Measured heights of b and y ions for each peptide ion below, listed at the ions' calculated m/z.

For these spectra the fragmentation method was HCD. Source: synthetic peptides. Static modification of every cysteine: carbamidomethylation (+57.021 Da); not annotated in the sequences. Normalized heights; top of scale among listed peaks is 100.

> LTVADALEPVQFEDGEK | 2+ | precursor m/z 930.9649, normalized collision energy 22
147.113 3% <y1+>
215.139 5% <b2+>
314.207 6% <b3+>
333.177 4% <y3+>
385.245 10% <b4+>
448.204 5% <y4+>
500.271 11% <b5+>
571.309 20% <b6+>
577.246 5% <y5+>
684.393 19% <b7+>
724.315 7% <y6+>
774.365 4% <y14++>
813.435 31% <b8+>
823.899 6% <y15++>
852.373 6% <y7+>
874.423 1% <y16++>
951.442 1% <y8+>
1009.556 2% <b10+>
1048.495 100% <y9+>
1137.615 2% <b11+>
1177.537 44% <y10+>
1290.621 22% <y11+>
1361.658 10% <y12+>
1476.685 12% <y13+>
1547.722 7% <y14+>
1646.791 1% <y15+>

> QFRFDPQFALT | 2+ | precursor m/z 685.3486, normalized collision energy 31
120.066 5% <y1+>
233.150 21% <y2+>
276.134 3% <b2+>
396.195 12% <b6++>
432.235 4% <b3+>
460.225 74% <b7++>
533.759 56% <b8++>
569.277 26% <b9++>
694.331 60% <b5+>
791.393 17% <y7+>
919.442 100% <b7+>
1066.510 22% <b8+>
1137.548 41% <b9+>

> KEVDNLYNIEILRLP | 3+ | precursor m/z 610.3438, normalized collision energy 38
116.071 23% <y1+>
229.155 6% <y2+>
258.145 3% <b2+>
357.213 9% <b3+>
385.256 23% <y3+>
472.240 11% <b4+>
488.740 1% <b8++>
498.340 62% <y4+>
586.283 23% <b5+>
611.424 90% <y5+>
699.367 58% <b6+>
740.466 100% <y6+>
800.938 1% <b13++>
853.551 25% <y7+>
862.430 16% <b7+>
967.594 27% <y8+>
976.473 20% <b8+>
1089.557 3% <b9+>
1130.657 2% <y9+>

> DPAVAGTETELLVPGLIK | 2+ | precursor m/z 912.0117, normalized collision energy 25
147.113 2% <y1+>
213.087 4% <b2+>
260.197 4% <y2+>
284.124 39% <b3+>
383.193 40% <b4+>
430.302 1% <y4+>
454.230 33% <b5+>
511.251 9% <b6+>
527.355 100% <y5+>
612.299 8% <b7+>
626.424 22% <y6+>
739.508 8% <y7+>
741.341 6% <b8+>
770.453 3% <y15++>
842.389 4% <b9+>
852.592 7% <y8+>
854.498 2% <y17++>
971.432 5% <b10+>
981.634 6% <y9+>
1082.682 12% <y10+>
1084.516 9% <b11+>
1197.600 14% <b12+>
1211.725 7% <y11+>
1296.668 21% <b13+>
1312.772 6% <y12+>
1369.794 19% <y13+>
1440.831 22% <y14+>
1539.899 2% <y15+>

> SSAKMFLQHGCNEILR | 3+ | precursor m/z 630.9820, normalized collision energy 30
175.071 12% <b2+>
175.119 13% <y1+>
374.203 2% <b4+>
383.202 2% <b7++>
401.287 3% <y3+>
499.745 41% <y8++>
505.244 11% <b5+>
515.761 17% <b9++>
544.271 8% <b10++>
563.775 6% <y9++>
620.317 16% <y10++>
644.373 7% <y5+>
652.312 9% <b6+>
681.308 2% <b12++>
693.851 50% <y11++>
745.829 6% <b13++>
759.371 100% <y12++>
765.396 9% <b7+>
802.371 3% <b14++>
804.403 18% <y6+>
823.419 37% <y13++>
858.937 31% <y14++>
861.425 73% <y7+>
893.455 17% <b8+>
902.453 3% <y15++>
998.484 35% <y8+>
1126.542 8% <y9+>

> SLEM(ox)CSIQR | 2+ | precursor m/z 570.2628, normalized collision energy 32
175.119 50% <y1+>
201.123 74% <b2+>
303.178 47% <y2+>
330.166 27% <b3+>
332.166 10% <y5++>
405.683 28% <y6++>
416.262 31% <y3+>
470.205 13% <y7++>
477.201 10% <b4+>
503.294 69% <y4+>
526.747 11% <y8++>
663.324 100% <y5+>
810.360 61% <y6+>
939.402 81% <y7+>

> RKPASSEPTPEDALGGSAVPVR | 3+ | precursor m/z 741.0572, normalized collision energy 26
175.119 2% <y1+>
285.203 2% <b2+>
371.240 20% <y3+>
378.704 3% <b7++>
427.230 5% <b8++>
428.256 2% <y9++>
470.309 6% <y4+>
477.754 13% <b9++>
541.346 8% <y5+>
590.801 8% <b11++>
628.378 8% <y6+>
634.336 35% <y13++>
648.315 21% <b12++>
683.833 53% <b13++>
685.399 26% <y7+>
733.386 8% <y15++>
740.376 39% <b14++>
742.421 100% <y8+>
756.400 22% <b7+>
768.886 15% <b15++>
797.397 5% <b16++>
797.907 4% <y16++>
840.913 4% <b17++>
841.423 2% <y17++>
855.505 24% <y9+>
876.432 5% <b18++>
925.966 11% <b19++>
926.542 8% <y10+>
954.500 29% <b9+>
1041.569 9% <y11+>
1170.611 3% <y12+>
1267.664 18% <y13+>
1295.623 1% <b12+>
1366.660 4% <b13+>
1368.712 1% <y14+>
1465.765 1% <y15+>

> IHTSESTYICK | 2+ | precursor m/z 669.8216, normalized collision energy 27
147.113 5% <y1+>
251.150 80% <b2+>
307.143 24% <y2+>
352.198 14% <b3+>
420.228 8% <y3+>
439.230 1% <b4+>
568.273 3% <b5+>
583.291 4% <y4+>
613.280 70% <y10++>
684.339 2% <y5+>
756.352 2% <b7+>
771.371 8% <y6+>
900.413 5% <y7+>
919.416 8% <b8+>
987.445 27% <y8+>
1032.500 9% <b9+>
1088.493 100% <y9+>
1192.530 3% <b10+>

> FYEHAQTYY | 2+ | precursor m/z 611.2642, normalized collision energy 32
182.081 100% <y1+>
311.139 9% <b2+>
345.145 35% <y2+>
388.672 5% <b6++>
439.196 4% <b7++>
440.182 3% <b3+>
446.192 2% <y3+>
577.241 35% <b4+>
648.278 53% <b5+>
776.336 53% <b6+>
877.384 56% <b7+>
911.389 4% <y7+>
1040.447 7% <b8+>

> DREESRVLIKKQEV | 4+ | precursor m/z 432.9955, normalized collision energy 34
118.086 86% <y1+>
272.135 4% <b2+>
387.180 45% <b6++>
400.587 16% <y10+++>
401.178 7% <b3+>
436.715 42% <b7++>
452.265 16% <b11+++>
493.257 100% <b8++>
494.951 38% <b12+++>
503.282 15% <y4+>
530.221 27% <b4+>
537.965 42% <b13+++>
549.799 37% <b9++>
613.846 38% <b10++>
631.377 12% <y5+>
677.894 19% <b11++>

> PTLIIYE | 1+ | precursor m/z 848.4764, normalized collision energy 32
199.108 23% <b2+>
311.124 16% <y2+>
312.192 100% <b3+>
425.276 94% <b4+>
538.360 16% <b5+>
701.423 9% <b6+>

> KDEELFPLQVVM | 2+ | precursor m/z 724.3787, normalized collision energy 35
150.058 31% <y1+>
244.129 6% <b2+>
249.127 49% <y2+>
348.195 3% <y3+>
373.172 3% <b3+>
381.687 5% <b6++>
430.213 40% <b7++>
476.254 3% <y4+>
486.755 10% <b8++>
502.214 6% <b4+>
550.785 16% <b9++>
600.319 12% <b10++>
615.298 21% <b5+>
686.391 10% <y6+>
762.367 100% <b6+>
833.459 4% <y7+>
859.420 3% <b7+>
972.504 29% <b8+>
1100.562 42% <b9+>
1199.631 19% <b10+>
1298.699 1% <b11+>

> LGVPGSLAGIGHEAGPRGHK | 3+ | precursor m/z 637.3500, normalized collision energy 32
147.113 10% <y1+>
171.113 11% <b2+>
270.181 6% <b3+>
426.228 4% <y8++>
494.757 2% <y9++>
523.268 5% <y10++>
579.810 3% <y11++>
608.321 14% <y12++>
643.839 17% <y13++>
651.369 3% <y6+>
700.381 8% <y14++>
722.406 4% <y7+>
743.897 16% <y15++>
772.408 24% <y16++>
820.934 100% <y17++>
851.448 5% <y8+>
870.469 3% <y18++>
898.979 4% <y19++>
988.507 4% <y9+>
1045.529 8% <y10+>
1158.613 3% <y11+>
1215.634 5% <y12+>
1286.671 2% <y13+>

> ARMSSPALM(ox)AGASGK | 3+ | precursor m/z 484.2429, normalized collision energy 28
147.113 7% <y1+>
204.134 7% <y2+>
291.166 11% <y3+>
315.655 20% <b6++>
319.152 8% <y7++>
351.174 10% <b7++>
362.203 6% <y4+>
375.694 12% <y8++>
407.716 13% <b8++>
419.225 33% <y5+>
446.218 3% <b4+>
459.739 8% <y10++>
481.233 11% <b9++>
490.262 58% <y6+>
533.250 31% <b5+>
637.297 52% <y7+>
701.340 100% <b7+>
750.381 17% <y8+>
814.424 30% <b8+>
821.419 7% <y9+>
961.459 1% <b9+>